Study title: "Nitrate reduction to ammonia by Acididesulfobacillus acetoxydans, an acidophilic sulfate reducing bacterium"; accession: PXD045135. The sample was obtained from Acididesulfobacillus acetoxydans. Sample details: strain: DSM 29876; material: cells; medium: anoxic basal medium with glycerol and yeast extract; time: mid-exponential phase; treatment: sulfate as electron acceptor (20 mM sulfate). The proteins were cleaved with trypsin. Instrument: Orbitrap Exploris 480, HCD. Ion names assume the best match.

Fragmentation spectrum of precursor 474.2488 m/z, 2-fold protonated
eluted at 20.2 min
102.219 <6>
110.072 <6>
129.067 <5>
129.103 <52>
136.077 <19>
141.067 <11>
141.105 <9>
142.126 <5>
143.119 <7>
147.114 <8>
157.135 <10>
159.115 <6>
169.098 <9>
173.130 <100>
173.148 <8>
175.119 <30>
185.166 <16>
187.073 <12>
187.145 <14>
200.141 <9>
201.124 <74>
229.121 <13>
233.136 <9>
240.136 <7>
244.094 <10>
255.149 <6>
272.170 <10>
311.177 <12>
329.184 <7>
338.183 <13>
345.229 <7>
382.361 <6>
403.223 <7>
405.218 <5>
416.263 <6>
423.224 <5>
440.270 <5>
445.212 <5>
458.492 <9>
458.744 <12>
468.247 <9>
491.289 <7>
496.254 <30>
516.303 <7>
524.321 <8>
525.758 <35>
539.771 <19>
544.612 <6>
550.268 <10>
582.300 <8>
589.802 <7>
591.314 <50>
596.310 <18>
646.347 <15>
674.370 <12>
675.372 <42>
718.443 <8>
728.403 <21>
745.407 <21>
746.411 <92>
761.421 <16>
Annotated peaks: 129.103: y1-H2O, 591.314: y5, 761.421: y7, 187.073: b2, 244.094: b3, 147.114: y1, 405.218: y3-H2O, 423.224: y3
Peptide: ADGLPAFEK [good]
Modifications: none | Elemental formula: C43H66N10O14 | Monoisotopic mass: 946.4760 Da | Error: +7.4 ppm | Share of listed intensity explained: 15% | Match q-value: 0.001 | Protein: Periplasmic glycine betaine/choline-binding (Lipo)protein of an ABC-type transport system (Osmoprotectant binding protein) (DEACI_1148, A0A8S0Y2B3) | Species: Acididesulfobacillus acetoxydans | Residues whose order the peaks leave open: A1-D2, P5-A6, F7-E8